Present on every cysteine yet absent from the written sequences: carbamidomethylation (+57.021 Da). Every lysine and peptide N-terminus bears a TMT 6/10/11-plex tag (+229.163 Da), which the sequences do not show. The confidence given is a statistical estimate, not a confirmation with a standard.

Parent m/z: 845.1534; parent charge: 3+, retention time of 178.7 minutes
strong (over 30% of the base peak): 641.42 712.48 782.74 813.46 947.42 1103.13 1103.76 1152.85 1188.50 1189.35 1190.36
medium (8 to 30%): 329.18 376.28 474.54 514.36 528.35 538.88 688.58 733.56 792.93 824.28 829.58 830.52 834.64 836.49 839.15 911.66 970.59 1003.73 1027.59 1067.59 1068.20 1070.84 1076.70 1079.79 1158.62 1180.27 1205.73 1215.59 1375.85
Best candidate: VAGALAEEGMGLEEITKK - firm, 99%
Modifications: only the fixed ones; Theoretical neutral mass: 2532.4442 Da; Precursor error: -2.3 ppm; Source protein: Triokinase/FMN cyclase (Tkfc, Q4KLZ6); Precursor neutral mass: 2532.438 Da; Residues the ladder does not order: G3-A4
Explained peaks:
ion	m/z
b1	329.18
y1	376.28
y4 2+	474.54
b9 2+	514.36
b4	528.35
y5 2+	538.88
b5	641.42
y8 2+	688.58
b6	712.48
y2	733.56
y10 2+	782.74
y3	834.64
p-H2O 3+	839.15
y12 2+	911.66
y13 2+	947.42
b8	970.59
y14 2+	1003.73
b9	1027.59
y16 2+	1067.59
b17-H2O 2+	1070.84
y5	1076.70
b17 2+	1079.79
y17 2+	1103.13
b10	1158.62
y6	1205.73
b11	1215.59
y8	1375.85

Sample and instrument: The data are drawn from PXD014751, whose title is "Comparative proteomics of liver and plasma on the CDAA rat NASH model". Source organism: Rattus norvegicus. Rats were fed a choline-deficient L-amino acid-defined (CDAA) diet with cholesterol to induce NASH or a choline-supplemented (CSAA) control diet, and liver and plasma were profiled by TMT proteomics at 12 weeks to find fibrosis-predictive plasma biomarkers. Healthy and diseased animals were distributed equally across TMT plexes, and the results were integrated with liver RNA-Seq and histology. Sample details: strain: Han Wistar (RjHan:WI); time: 12 weeks on diet; diet: CDAA and CSAA animals mixed in one TMT plex. The proteins were cleaved with trypsin. Spectra were recorded on Orbitrap Fusion Lumos using CID fragmentation. Fragment masses are of low resolution, good to about 0.5 m/z.